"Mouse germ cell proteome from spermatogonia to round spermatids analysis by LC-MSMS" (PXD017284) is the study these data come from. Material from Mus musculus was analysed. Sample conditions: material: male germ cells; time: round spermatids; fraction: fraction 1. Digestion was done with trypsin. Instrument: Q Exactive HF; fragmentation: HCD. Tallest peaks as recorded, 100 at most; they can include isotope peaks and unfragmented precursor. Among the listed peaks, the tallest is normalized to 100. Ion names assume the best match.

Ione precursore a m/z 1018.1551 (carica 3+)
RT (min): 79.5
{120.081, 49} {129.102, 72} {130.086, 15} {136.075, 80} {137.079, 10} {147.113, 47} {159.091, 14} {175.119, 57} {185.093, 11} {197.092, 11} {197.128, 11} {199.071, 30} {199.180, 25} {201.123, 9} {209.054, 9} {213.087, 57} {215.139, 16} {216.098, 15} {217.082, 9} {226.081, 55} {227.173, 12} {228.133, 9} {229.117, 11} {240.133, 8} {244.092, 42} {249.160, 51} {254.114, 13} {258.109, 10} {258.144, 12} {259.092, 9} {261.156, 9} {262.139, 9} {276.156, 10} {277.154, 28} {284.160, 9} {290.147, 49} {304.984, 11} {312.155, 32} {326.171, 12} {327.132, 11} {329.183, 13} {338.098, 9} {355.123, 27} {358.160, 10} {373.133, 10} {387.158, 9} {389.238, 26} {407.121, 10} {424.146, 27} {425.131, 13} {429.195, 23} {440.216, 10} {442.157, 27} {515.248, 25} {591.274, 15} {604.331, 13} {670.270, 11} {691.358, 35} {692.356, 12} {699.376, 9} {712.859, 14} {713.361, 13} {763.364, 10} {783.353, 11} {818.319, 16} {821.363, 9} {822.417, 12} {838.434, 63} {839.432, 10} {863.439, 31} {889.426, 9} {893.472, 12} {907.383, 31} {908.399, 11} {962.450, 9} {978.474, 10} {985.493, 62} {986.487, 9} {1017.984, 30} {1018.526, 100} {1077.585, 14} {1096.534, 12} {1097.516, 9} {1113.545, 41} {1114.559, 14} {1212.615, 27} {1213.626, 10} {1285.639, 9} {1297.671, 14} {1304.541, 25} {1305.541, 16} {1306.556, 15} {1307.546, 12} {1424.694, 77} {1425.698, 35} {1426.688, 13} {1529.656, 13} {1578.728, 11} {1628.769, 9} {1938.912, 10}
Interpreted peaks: [(147.113, "y1"), (276.156, "y2"), (389.238, "y3"), (604.331, "y5"), (691.358, "y6"), (838.434, "y7"), (985.493, "y8"), (1113.545, "y9"), (1212.615, "y10"), (1424.694, "y12"), (712.859, "y12(2+)"), (1938.912, "y16"), (244.092, "b2"), (373.133, "b3"), (1628.769, "b14"), (129.102, "y1-H2O"), (130.086, "y1-NH3"), (258.144, "y2-H2O"), (226.081, "b2-H2O"), (355.123, "b3-H2O"), (442.157, "b4-H2O"), (670.270, "b6-H2O"), (783.353, "b7-H2O"), (1096.534, "b10-H2O"), (1097.516, "b10-NH3"), (216.098, "a2"), (312.155, "int PDV"), (329.183, "int SQL"), (358.160, "int DLE"), (429.195, "int DLEA"), (440.216, "int PDVQ"), (120.081, "imm(F)"), (692.356, "y6 iso1"), (713.361, "y12(2+) iso1"), (839.432, "y7 iso1"), (1213.626, "y10 iso1"), (1425.698, "y12 iso1")]
Shortlist:
1. ENESLDLEALKQEEPDVQFFSSQLEK | near certain
Mods: none
Theoretical neutral mass: 3051.4561 Da
Mass error: -4.1 ppm
Explained intensity: 45%
Cleavages seen: 13 of 25
From protein: Dynein, axonemal, heavy chain 6 (Dnah6, E9Q0B6)
Organism: Mus musculus
Observed mass: 3051.443 Da